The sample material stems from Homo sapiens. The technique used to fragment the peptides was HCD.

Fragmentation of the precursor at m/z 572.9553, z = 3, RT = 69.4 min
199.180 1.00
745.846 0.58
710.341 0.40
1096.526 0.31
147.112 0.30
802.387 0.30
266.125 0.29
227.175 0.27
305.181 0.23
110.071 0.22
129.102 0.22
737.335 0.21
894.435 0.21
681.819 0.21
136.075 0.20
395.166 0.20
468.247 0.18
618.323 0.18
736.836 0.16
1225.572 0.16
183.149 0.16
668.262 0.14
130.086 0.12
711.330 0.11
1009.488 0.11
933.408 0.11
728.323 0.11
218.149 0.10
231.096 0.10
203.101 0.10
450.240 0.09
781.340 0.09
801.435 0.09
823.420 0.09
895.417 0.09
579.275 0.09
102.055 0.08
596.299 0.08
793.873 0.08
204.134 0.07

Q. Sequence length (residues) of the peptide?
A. 16 residues long.

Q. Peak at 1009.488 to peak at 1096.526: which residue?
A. Spacing 87.038 -> serine (S), residue mass 87.032.

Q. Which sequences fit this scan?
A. IIAGHESGELNQYSAK (confidence 99%)

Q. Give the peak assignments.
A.
- y1, 147.112
- y2, 218.149
- y3, 305.181
- y4, 468.247
- y5, 596.299
- y6, 710.341
- y7, 823.420
- y9, 1009.488
- y10, 1096.526
- y11, 1225.572
- y12^2, 681.819
- y14^2, 745.846
- y15^2, 802.387
- b2, 227.175
- b9, 894.435
- y1-H2O, 129.102
- y1-NH3, 130.086
- y4-H2O, 450.240
- y5-NH3, 579.275
- y14-H2O^2, 736.836
- y14-NH3^2, 737.335
- y15-NH3^2, 793.873
- a2, 199.180
- int(AGH), 266.125
- int(AGHE), 395.166
- Imm-E, 102.055
- Imm-H, 110.071
- Imm-Y, 136.075

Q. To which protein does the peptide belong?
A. Eukaryotic translation initiation factor 3 subunit I (EIF3I, Q13347), residues 161 to 176.